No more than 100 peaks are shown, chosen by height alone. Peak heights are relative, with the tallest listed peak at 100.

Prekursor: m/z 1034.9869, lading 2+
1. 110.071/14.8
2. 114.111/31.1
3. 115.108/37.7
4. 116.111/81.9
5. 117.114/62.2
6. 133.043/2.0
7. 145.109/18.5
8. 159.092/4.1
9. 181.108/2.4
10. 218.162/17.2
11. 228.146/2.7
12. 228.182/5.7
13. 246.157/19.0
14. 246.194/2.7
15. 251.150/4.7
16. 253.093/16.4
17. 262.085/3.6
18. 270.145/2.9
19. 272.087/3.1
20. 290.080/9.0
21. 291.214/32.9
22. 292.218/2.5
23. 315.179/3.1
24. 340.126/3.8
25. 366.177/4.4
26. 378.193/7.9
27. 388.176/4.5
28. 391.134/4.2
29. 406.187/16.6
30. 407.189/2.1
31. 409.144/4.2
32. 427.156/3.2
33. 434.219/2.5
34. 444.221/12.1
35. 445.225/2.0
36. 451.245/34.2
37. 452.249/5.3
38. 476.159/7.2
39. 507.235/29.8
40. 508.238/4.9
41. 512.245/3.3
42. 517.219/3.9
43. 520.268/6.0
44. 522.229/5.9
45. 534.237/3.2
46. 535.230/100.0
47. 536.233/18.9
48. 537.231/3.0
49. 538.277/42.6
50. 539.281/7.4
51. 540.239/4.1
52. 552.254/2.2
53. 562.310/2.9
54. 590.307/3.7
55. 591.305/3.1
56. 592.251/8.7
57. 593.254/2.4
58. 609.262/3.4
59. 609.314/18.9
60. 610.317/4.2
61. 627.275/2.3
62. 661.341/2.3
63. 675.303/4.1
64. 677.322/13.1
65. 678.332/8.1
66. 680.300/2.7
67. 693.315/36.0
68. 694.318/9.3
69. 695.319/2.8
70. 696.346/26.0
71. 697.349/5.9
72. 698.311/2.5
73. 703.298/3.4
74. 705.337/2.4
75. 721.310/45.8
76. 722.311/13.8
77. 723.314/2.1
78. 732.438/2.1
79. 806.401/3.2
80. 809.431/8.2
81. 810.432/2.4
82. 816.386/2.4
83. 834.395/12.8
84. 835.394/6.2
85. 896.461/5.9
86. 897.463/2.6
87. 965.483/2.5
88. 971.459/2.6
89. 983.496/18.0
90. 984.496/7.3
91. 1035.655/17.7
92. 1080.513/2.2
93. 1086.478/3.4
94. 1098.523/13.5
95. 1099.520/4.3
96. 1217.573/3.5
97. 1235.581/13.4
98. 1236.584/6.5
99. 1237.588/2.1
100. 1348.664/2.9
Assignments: 110.071: H immonium; 114.111: reporter; 115.108: reporter; 116.111: reporter; 117.114: reporter; 133.043: C(cam) immonium; 145.109: cleaved tag; 159.092: W immonium; 218.162: a(1); 246.157: b(1); 251.150: internal IH; 253.093: internal HD; 262.085: internal C[Carbamidomethyl]E-CO; 290.080: internal C[Carbamidomethyl]E; 291.214: y(1); 292.218: y(1) iso1; 340.126: internal HDS; 366.177: internal IHD; 378.193: a(2); 388.176: b(2)-H2O; 406.187: b(2); 407.189: b(2) iso1; 427.156: internal HDSS; 434.219: y(2)-NH3; 451.245: y(2); 452.249: y(2) iso1; 476.159: internal C[Carbamidomethyl]EW; 507.235: a(3); 508.238: a(3) iso1; 517.219: b(3)-H2O; 520.268: y(3)-H2O; 535.230: b(3); 536.233: b(3) iso1; 538.277: y(3); 539.281: y(3) iso1; 552.254: internal WIHD; 591.305: y(4)-H2O; 609.314: y(4); 610.317: y(4) iso1; 693.315: a(4); 694.318: a(4) iso1; 695.319: a(4) iso2; 696.346: y(5); 697.349: y(5) iso1; 703.298: b(4)-H2O; 721.310: b(4); 722.311: b(4) iso1; 723.314: b(4) iso2; 806.401: a(5); 809.431: y(6); 810.432: y(6) iso1; 816.386: b(5)-H2O; 834.395: b(5); 835.394: b(5) iso1; 896.461: y(7); 897.463: y(7) iso1; 965.483: y(8)-H2O; 971.459: b(6); 983.496: y(8); 984.496: y(8) iso1; 1080.513: y(9)-H2O; 1086.478: b(7); 1098.523: y(9); 1099.520: y(9) iso1; 1217.573: y(10)-H2O; 1235.581: y(10); 1236.584: y(10) iso1; 1237.588: y(10) iso2; 1348.664: y(11)
Sequence: [iTRAQ4plex]-TC[Carbamidomethyl]EWIHDSSLSASC[Carbamidomethyl]K[iTRAQ4plex] [0.99]
Mods: an iTRAQ 4-plex tag on the N-terminus, carbamidomethylation on C2, carbamidomethylation on C14 and an iTRAQ 4-plex tag on K15
Molecular formula: C81[13C]6H137N23[15N]2O29S2
Calculated mass: 2067.9597 Da
Error: -0.2 ppm
Cleavages seen: 14 of 14
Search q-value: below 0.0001
Observed mass: 2067.959 Da

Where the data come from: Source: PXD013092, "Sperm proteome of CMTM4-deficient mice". organism=Mus musculus. Sample details: material: sperm; itraq mix: Cmtm4 knockout and wild type. Proteolysis was carried out with trypsin. These spectra were measured on Q Exactive.